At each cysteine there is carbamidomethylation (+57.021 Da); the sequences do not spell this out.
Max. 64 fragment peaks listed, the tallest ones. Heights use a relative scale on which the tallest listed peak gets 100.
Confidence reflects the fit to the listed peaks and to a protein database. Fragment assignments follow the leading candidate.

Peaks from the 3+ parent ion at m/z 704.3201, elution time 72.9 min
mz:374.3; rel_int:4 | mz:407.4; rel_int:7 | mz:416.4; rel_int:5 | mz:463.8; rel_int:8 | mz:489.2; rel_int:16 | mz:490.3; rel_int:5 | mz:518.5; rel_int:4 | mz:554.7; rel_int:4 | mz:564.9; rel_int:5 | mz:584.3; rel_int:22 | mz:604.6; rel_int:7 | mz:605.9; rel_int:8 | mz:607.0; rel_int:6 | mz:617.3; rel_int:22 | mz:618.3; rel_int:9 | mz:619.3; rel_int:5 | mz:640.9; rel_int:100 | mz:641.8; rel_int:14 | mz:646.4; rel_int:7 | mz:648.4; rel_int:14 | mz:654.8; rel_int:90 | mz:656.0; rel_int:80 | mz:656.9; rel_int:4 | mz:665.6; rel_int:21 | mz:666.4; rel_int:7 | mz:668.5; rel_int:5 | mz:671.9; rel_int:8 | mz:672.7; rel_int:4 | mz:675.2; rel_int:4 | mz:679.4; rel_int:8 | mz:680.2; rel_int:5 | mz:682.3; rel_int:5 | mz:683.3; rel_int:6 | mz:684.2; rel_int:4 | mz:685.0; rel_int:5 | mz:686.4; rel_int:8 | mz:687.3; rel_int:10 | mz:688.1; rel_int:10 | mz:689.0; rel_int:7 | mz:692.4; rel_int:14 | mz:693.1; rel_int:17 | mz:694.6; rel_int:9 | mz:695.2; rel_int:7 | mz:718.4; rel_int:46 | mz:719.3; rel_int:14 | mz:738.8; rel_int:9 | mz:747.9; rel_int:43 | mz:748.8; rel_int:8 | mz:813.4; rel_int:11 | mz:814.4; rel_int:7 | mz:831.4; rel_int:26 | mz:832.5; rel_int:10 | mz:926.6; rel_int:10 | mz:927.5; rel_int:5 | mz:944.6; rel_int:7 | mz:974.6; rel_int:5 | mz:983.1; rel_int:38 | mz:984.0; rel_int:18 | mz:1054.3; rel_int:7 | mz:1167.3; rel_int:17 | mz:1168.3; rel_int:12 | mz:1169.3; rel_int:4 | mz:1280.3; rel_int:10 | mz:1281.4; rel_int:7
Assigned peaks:
640.9	b12++
718.4	y6
747.9	b14++
983.1	b18++
831.4	y7
584.3	b11++
617.3	y5
665.6	y12++
1167.3	b11
489.2	y4
719.3	y6 isotope
648.4	b13-H3PO4++
1168.3	b11 isotope
813.4	y7-H2O
688.1	b13-H2O++
832.5	y7 isotope
1280.3	b12
926.6	b17++
618.3	y5 isotope
738.8	b14-H2O++
671.9	precursor-H3PO4+++
944.6	y8
1281.4	b12 isotope
1054.3	b10
683.3	b7-H3PO4
416.4	y7++
490.3	y4 isotope
564.9	y10++
374.3	y3
Top candidate: S[+79.9663]PSQGDEDSALILTQDNLK, medium, 75%; alternatively SPS[+79.9663]QGDEDSALILTQDNLK, very low, 15%; alternatively SPSQGDEDS[+79.9663]ALILTQDNLK, very low, 5%
The site of the modification is ambiguous.
Protein: Phosphatidylinositol-3-phosphate phosphatase MTMR7 (Mtmr7, Q9Z2C9)
Measured neutral mass: 2109.938 Da

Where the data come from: Taxon: Mus musculus. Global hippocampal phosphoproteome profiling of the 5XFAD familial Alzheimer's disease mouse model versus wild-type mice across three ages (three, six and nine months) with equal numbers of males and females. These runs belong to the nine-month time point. Conditions of this sample: material: hippocampus; time: 9 months of age; extract: TiO2-enriched phosphopeptides. Cleaved with trypsin. Fragment spectra were generated by CID and measured on LTQ Orbitrap Elite. The fragment scans are low resolution (about ±0.5 m/z).